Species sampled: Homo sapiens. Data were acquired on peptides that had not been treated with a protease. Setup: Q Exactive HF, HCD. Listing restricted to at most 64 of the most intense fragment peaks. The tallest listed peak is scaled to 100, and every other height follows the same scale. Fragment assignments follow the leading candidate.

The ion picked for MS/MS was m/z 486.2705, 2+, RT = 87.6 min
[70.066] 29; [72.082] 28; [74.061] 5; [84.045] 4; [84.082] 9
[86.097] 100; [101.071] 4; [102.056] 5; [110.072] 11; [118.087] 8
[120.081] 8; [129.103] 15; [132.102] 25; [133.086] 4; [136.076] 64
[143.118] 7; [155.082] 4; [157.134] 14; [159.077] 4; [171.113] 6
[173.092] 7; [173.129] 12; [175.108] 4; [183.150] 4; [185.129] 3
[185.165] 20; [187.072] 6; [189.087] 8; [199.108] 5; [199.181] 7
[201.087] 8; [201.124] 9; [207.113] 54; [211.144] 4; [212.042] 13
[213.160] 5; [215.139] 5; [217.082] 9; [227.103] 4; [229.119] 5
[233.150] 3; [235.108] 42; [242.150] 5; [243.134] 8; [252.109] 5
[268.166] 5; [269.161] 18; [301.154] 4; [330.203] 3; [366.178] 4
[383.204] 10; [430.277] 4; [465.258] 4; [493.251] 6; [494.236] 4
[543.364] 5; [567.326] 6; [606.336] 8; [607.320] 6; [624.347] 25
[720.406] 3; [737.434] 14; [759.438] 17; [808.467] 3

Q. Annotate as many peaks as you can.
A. 86.10 imm. L/I | 110.07 imm. H | 132.10 y1 | 136.08 imm. Y | 143.12 internal LG-CO | 157.13 internal AL-CO | 171.11 internal LG | 185.13 internal AL | 207.11 a2 | 235.11 b2 | 242.15 internal ALG | 252.11 internal NH | 269.16 y2 | 366.18 y3-NH3 | 383.20 y3 | 567.33 y5 | 607.32 y6-NH3 | 624.35 y6 | 720.41 y7-NH3 | 737.43 y7 | 808.47 y8

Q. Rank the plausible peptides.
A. YALGALNHL
How sure: very strong, 99%
Also possible: none found

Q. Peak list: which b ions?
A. b2.